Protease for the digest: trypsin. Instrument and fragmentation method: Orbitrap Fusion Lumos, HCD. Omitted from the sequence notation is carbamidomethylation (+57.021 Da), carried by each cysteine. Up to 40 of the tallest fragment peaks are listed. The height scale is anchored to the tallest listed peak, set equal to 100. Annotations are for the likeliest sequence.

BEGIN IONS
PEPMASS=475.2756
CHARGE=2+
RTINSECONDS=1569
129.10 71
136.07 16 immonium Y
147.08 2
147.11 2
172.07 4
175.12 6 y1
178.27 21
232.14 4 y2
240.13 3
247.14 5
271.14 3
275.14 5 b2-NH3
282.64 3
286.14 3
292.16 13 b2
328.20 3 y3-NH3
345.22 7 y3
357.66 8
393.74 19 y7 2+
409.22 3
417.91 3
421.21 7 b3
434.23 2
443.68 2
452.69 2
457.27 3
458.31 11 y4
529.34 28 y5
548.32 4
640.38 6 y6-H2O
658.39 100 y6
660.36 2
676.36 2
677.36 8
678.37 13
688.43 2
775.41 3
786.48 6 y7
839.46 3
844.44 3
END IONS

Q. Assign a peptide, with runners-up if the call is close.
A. YKEALLGR (confidence 99%)

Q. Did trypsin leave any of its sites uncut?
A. The sequence shows 1: after K2.